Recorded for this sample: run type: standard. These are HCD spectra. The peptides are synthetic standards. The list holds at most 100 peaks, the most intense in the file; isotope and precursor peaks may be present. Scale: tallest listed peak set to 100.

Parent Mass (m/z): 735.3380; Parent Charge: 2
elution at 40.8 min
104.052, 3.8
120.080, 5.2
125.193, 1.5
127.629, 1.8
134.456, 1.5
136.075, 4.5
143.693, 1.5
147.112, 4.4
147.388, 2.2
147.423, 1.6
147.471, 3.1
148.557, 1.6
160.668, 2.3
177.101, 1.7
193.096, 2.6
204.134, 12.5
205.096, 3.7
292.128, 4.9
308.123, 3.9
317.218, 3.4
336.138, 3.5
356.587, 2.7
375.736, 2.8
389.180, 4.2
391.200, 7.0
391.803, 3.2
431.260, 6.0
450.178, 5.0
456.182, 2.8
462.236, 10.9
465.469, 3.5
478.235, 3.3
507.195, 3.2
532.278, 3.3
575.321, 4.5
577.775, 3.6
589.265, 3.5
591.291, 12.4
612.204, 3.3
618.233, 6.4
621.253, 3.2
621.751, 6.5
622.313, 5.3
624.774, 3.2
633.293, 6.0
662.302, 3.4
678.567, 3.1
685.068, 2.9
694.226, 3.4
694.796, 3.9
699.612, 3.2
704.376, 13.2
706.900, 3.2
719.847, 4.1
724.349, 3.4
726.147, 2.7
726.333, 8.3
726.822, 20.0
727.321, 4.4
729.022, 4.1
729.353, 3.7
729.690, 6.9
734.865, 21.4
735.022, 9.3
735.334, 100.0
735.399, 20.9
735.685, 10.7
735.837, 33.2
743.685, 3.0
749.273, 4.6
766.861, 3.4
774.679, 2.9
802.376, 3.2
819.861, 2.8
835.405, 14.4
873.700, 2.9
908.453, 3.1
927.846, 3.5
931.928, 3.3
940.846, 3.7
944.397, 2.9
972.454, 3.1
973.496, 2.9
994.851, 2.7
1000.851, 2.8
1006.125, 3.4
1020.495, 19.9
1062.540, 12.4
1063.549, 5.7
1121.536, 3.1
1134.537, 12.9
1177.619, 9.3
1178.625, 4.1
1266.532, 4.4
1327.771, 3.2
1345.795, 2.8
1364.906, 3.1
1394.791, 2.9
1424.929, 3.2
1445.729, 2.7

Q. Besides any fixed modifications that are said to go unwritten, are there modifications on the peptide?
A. Yes, specifically carbamidomethylation on C9.

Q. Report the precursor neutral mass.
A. 1468.661 Da, from (m/z − 1.00728) × 2.

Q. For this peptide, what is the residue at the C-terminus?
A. Lysine (K).

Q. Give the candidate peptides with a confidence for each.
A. FGMNGQMLC(+57.02)NLGK, probability 99%

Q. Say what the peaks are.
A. 147.112 y1 +K, 204.134 y2 +G, 317.218 y3 +L, 431.260 y4 +N, 591.291 y5 +C(+57.02), 704.376 y6 +L, 835.405 y7 +M, 1020.495 y9 +GQ, 1134.537 y10 +N, 633.293 y11^2+ +M, 205.096 b2 +FG, 336.138 b3 +M, 450.178 b4 +N, 507.195 b5 +G, 1266.532 b11, 624.774 y11-17^2+, 618.233 b6-17, 749.273 b7-17, 177.101 a2, 726.333 precursor-18^2+, 726.822 precursor-17^2+, 735.334 precursor^2+, 104.052 M immonium, 120.080 F immonium, 727.321 precursor-17^2+ isotope, 735.837 precursor^2+ isotope

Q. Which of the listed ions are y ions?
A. y1, y2, y3, y4, y5, y6, y7, y9, y10 and y11.

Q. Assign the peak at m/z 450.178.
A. That's b4 at m/z 450.178, in other words the first 4 residues (FGMN), charge 1+.